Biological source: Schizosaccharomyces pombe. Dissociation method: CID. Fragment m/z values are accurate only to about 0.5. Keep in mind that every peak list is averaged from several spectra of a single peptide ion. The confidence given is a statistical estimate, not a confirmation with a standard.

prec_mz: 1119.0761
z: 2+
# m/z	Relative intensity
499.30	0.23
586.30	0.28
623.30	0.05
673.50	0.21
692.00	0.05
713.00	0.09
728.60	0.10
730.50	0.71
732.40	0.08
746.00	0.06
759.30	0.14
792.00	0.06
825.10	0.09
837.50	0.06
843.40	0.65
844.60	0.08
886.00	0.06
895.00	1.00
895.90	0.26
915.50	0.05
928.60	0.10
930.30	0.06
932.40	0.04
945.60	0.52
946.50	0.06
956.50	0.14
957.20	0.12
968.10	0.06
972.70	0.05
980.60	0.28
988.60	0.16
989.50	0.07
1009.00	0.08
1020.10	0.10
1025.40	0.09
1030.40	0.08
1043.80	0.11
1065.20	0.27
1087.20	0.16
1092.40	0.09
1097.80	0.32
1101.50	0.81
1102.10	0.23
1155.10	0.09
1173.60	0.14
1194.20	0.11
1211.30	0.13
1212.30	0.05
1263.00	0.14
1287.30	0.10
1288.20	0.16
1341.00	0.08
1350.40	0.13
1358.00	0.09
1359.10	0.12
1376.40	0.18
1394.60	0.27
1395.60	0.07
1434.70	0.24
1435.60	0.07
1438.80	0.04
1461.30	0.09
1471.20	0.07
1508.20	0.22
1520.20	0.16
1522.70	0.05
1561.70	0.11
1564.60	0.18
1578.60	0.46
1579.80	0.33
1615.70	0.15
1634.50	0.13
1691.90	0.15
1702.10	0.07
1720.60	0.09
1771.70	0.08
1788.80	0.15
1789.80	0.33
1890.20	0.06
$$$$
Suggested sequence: FLSTPLGSFDESILGSSPINR
Confidence: near certain, 99%
Also possible: none
Elemental formula: C100H157N25O33
Intensity explained: 43%
Backbone bonds with an ion: 12 of 20
Protein: Uncharacterized protein C1739.01 (SPCC1739.01, O74463)
Interpreted peaks: y4 = 499.30, y5 = 586.30, y6 = 673.50, y7 = 730.50, y8 = 843.40, y9 = 956.50, y10 = 1043.80, y13 = 1434.70, y15 = 1578.60, y16 = 1691.90, y17 = 1788.80, y17^2 = 895.00, y18^2 = 945.60, b13 = 1394.60, b15 = 1564.60, y15-NH3 = 1561.70, y16-H2O^2 = 837.50, y17-H2O^2 = 886.00, b9-H2O = 932.40, y8 M+1 = 844.60, b13 M+1 = 1395.60, y13 M+1 = 1435.60